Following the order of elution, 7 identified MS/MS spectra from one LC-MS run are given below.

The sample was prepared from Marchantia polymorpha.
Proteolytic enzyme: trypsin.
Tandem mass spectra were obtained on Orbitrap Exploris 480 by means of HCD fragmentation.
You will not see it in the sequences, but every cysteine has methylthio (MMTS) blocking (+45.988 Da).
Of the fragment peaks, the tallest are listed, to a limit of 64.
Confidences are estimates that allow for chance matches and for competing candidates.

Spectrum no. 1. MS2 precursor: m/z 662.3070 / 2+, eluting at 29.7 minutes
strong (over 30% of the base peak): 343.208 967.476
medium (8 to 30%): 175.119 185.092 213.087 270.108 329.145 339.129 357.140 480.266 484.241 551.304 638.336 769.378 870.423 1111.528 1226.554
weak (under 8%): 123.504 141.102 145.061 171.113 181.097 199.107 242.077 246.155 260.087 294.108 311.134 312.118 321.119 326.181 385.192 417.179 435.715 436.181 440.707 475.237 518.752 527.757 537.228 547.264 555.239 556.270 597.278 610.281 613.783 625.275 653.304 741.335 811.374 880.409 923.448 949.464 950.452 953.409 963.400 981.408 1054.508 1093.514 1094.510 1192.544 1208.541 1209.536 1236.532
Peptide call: PDGSPTMSAHPAR [very strong]
Formula: C54H86N18O19S
Precursor mass error: -3.2 ppm
Observed mass: 1322.599 Da
Order taken from the database: none
What each peak is: 145.06: int. GS, 171.11: int. PT-CO, 175.12: y1, 181.10: int. PT-H2O, 185.09: a2, 199.11: int. PT, 213.09: b2, 242.08: int. DGS-H2O, 246.16: y2, 260.09: int. DGS, 270.11: b3, 326.18: y3-NH3, 329.15: a4, 339.13: b4-H2O, 343.21: y3, 357.14: b4, 385.19: y7^2+, 417.18: int. SPTM, 435.72: y8^2+, 436.18: b5-H2O, 475.24: y9-H2O^2+, 480.27: y4, 484.24: y9^2+, 518.75: y10-H2O^2+, 527.76: y10^2+, 537.23: b6-H2O, 547.26: y11-H2O^2+, 551.30: y5, 555.24: b6, 556.27: y11^2+, 613.78: y12^2+, 625.28: int. PTMSAH, 638.34: y6, 653.30: prec-H2O^2+, 769.38: y7, 870.42: y8, 949.46: y9-H2O, 950.45: y9-NH3, 953.41: a10, 963.40: b10-H2O, 967.48: y9, 981.41: b10, 1054.51: y10, 1093.51: y11-H2O, 1094.51: y11-NH3, 1111.53: y11, 1208.54: y12-H2O, 1209.54: y12-NH3, 1226.55: y12

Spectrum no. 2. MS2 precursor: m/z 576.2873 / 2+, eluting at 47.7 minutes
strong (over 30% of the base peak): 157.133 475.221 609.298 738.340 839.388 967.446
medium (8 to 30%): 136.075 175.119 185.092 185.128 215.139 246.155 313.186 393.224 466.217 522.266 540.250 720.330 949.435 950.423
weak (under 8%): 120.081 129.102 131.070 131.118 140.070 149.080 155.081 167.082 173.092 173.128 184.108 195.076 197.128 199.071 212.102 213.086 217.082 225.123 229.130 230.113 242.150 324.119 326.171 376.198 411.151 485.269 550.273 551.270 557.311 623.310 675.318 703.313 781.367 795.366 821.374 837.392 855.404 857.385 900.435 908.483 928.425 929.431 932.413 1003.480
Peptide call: ALQTESEFAR [very strong]
Formula: C49H78N14O18
Precursor mass error: -1.6 ppm
Observed mass: 1150.560 Da
Order taken from the database: A1-L2
What each peak is: 120.08: imm F, 157.13: a2, 175.12: y1, 185.13: b2, 199.07: int. ES-H2O, 212.10: int. QT-H2O, 217.08: int. ES, 229.13: y2-NH3, 230.11: int. QT, 242.15: int. LQ, 246.16: y2, 313.19: b3, 376.20: y3-NH3, 393.22: y3, 475.22: y8-H2O^2+, 522.27: y4, 609.30: y5, 720.33: y6-H2O, 738.34: y6, 821.37: y7-H2O, 839.39: y7, 949.44: y8-H2O, 950.42: y8-NH3, 967.45: y8

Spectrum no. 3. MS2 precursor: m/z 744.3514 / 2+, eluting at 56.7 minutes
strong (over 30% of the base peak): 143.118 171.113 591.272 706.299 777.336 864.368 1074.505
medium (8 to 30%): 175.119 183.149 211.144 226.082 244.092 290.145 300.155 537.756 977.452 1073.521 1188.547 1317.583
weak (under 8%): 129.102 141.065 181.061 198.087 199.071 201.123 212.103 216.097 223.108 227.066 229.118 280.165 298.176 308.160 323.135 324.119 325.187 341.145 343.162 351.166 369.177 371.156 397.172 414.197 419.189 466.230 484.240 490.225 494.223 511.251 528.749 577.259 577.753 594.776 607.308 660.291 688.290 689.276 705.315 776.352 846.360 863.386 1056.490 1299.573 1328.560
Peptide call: AVENPLSAN[+0.9840]TAEDR [very strong]
Formula: C60H98N18O26
Precursor mass error: -1.2 ppm
Observed mass: 1486.688 Da
Order taken from the database: A1-V2
What each peak is: 143.12: a2, 171.11: b2, 175.12: y1, 183.15: int. PL-CO, 201.12: int. LS, 211.14: int. PL, 212.10: int. NP, 216.10: int. EN-CO, 226.08: int. EN-H2O, 229.12: int. VE, 244.09: int. EN, 280.17: int. PLS-H2O, 290.15: y2, 298.18: int. PLS, 300.16: b3, 323.14: int. ENP-H2O, 325.19: int. NPL, 341.15: int. ENP, 343.16: int. VEN, 397.17: b4-NH3, 414.20: b4, 419.19: y3, 484.24: int. PLSAN[+0.9840], 490.23: y4, 494.22: b5-NH3, 511.25: b5, 528.75: y10-H2O^2+, 537.76: y10^2+, 591.27: y5, 594.78: y11^2+, 607.31: b6-NH3, 688.29: y6-H2O, 689.28: y6-NH3, 706.30: y6, 777.34: y7, 846.36: y8-H2O, 864.37: y8, 977.45: y9, 1056.49: y10-H2O, 1074.51: y10, 1188.55: y11, 1299.57: y12-H2O, 1317.58: y12

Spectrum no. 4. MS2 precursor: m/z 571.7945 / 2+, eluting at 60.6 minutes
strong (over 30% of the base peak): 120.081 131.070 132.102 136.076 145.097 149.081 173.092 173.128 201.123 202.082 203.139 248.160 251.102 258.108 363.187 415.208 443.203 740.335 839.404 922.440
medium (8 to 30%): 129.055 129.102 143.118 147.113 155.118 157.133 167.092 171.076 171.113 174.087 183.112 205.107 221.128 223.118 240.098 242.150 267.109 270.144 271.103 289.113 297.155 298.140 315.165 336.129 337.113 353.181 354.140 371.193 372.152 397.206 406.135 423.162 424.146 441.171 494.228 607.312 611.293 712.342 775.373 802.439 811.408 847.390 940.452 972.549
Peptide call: FTGHPAEVTAL [very strong]
Formula: C52H79N13O16
Precursor mass error: -2.0 ppm
Observed mass: 1141.574 Da
Order taken from the database: F1-H4, P5-A6
What each peak is: 120.08: imm F, 132.10: y1, 203.14: y2, 221.13: a2, 298.14: int. PAE, 397.21: int. PAEV, 415.21: a4, 443.20: b4, 611.29: b6, 712.34: a7, 740.34: b7, 811.41: a8, 839.40: b8, 922.44: b9-H2O, 940.45: b9

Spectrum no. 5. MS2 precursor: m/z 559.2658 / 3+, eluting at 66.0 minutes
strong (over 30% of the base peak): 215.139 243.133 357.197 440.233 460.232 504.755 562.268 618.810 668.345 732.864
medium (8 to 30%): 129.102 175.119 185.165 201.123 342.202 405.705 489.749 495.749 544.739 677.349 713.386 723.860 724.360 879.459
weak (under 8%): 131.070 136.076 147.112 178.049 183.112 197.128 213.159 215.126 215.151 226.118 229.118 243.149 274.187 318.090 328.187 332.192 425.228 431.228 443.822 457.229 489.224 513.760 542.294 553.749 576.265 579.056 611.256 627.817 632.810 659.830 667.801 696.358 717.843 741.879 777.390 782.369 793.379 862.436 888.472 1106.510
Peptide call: IEVLDEPS[+79.9663]PRPGMR [very strong]
Formula: C68H115N20O25PS
Precursor mass error: -2.7 ppm
Observed mass: 1674.776 Da
Order taken from the database: I1-E2, D5-E6, P7-S8, P9-R10, P11-M13
What each peak is: 175.12: y1, 185.17: int. VL-CO, 201.12: int. EV-CO, 213.16: int. VL, 215.14: a2, 229.12: int. EV, 243.13: b2, 328.19: int. VLD, 342.20: b3, 357.20: y6^2+, 440.23: y8-H3PO4^2+, 457.23: int. EVLD, 460.23: y4, 489.22: y8^2+, 504.76: y9-H3PO4^2+, 544.74: y9-H2O^2+, 562.27: y10-H3PO4^2+, 611.26: y10^2+, 618.81: y11-H3PO4^2+, 667.80: y11^2+, 668.35: y12-H3PO4^2+, 696.36: y6-NH3, 713.39: y6, 732.86: y13-H3PO4^2+, 879.46: y8-H3PO4

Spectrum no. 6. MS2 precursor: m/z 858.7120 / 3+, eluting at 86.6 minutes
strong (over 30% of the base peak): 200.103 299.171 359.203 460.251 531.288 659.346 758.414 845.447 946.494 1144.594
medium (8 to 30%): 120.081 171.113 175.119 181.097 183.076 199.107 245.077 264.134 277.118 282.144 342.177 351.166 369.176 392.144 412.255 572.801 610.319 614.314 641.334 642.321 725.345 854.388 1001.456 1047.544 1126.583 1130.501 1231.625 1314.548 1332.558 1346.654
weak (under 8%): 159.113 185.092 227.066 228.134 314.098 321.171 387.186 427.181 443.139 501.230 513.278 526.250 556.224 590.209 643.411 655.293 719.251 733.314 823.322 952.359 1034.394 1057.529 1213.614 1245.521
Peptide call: AQVIS[+79.9663]EDEFEDSPTTSVQATPSR [strong]
Formula: C104H165N28O46P
Precursor mass error: -1.1 ppm
Observed mass: 2573.114 Da
Order taken from the database: A1-Q2, S5-D7, F9-E10, P21-S22
What each peak is: 120.08: imm F, 171.11: int. PT-CO, 175.12: y1, 181.10: int. PT-H2O, 183.08: b2-NH3, 185.09: int. SP, 199.11: int. PT, 200.10: b2, 227.07: int. ED-H2O, 228.13: int. QV, 245.08: int. ED, 277.12: int. EF, 282.14: b3-NH3, 299.17: b3, 321.17: y6-H2O^2+, 342.18: y3-NH3, 359.20: y3, 387.19: int. SPTT, 392.14: int. DEF, 412.26: b4, 460.25: y4, 513.28: y5-H2O, 531.29: y5, 572.80: y11^2+, 610.32: b6-H3PO4, 614.31: int. PTTSVQ, 641.33: y6-H2O, 642.32: y6-NH3, 659.35: y6, 725.35: b7-H3PO4, 758.41: y7, 823.32: b7, 845.45: y8, 854.39: b8-H3PO4, 946.49: y9, 952.36: b8, 1001.46: b9-H3PO4, 1047.54: y10, 1126.58: y11-H2O, 1130.50: b10-H3PO4, 1144.59: y11, 1213.61: y12-H2O, 1231.63: y12, 1245.52: b11-H3PO4, 1332.56: b12-H3PO4, 1346.65: y13

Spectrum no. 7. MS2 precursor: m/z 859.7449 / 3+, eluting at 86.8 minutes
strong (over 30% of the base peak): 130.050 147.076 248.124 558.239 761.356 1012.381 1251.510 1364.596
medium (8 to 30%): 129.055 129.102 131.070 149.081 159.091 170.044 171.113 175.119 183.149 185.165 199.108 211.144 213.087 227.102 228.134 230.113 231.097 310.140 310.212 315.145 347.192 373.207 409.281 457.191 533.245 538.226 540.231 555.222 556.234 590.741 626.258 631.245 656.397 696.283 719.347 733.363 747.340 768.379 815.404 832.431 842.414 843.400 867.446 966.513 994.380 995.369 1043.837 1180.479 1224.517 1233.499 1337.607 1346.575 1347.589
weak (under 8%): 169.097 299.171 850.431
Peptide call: ETTSHPDDEPAAIPTEETPLVVTQ [strong]
Formula: C110H173N27O44
Precursor mass error: -0.0 ppm
Observed mass: 2576.213 Da
Order taken from the database: E1-T2, T3-H5, P6-E9, P14-T18, P19-V21
What each peak is: 130.05: y1-NH3, 147.08: y1, 169.10: int. PA, 171.11: int. PT-CO, 183.15: int. IP-CO, 199.11: int. PT, 211.14: int. IP, 213.09: b2-H2O, 227.10: int. EP, 230.11: y2-H2O, 231.10: b2, 248.12: y2, 310.21: int. PLV, 347.19: y3, 409.28: int. PLVV, 457.19: int. PTEE, 538.23: b5-H2O, 555.22: b10^2+, 556.23: b5, 558.24: int. PTEET, 590.74: b11^2+, 626.26: b12^2+, 656.40: y6, 994.38: b9-H2O, 1012.38: b9, 1180.48: b11, 1233.50: b12-H2O, 1251.51: b12, 1346.58: b13-H2O, 1347.59: b13-H2O M+1, 1364.60: b13